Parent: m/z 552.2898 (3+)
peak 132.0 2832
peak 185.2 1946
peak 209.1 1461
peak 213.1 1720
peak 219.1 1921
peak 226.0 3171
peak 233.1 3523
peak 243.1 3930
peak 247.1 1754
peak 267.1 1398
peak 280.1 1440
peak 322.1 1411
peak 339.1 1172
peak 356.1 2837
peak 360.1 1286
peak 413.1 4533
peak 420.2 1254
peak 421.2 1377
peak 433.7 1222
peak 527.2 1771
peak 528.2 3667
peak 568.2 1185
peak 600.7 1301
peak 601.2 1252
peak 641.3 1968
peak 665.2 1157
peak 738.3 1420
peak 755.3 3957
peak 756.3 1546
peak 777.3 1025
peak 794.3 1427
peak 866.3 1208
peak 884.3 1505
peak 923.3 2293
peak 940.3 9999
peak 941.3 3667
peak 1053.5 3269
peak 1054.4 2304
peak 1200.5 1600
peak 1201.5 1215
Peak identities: y3 (413.1), y4 (528.2), y5 (641.3), y6 (755.3), y8 (940.3), y9 (1053.5), y9 2+ (527.2), y10 (1200.5), y10 2+ (600.7), b2 (243.1), b3 (356.1), y6-NH3 (738.3), y8-NH3 (923.3), b2-NH3 (226.0), b3-NH3 (339.1), y6 isotope (756.3), y8 isotope (941.3), y9 isotope (1054.4), y10 isotope (1201.5)
Sequence: NQLVFIGQNLDHEK
Estimated probability: 99%
Calculated mass: 1653.8475 Da | Cleavages seen: 9 of 13 | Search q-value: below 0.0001 | Organism: Trichodesmium erythraeum | Observed mass: 1653.848 Da

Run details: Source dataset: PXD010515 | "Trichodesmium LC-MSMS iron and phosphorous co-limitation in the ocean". Sample organism: Trichodesmium erythraeum IMS101. Conditions of this sample: strain: IMS101. The protease used was trypsin. The instrument used was Orbitrap Fusion. Fragment tolerance: 0.5 m/z.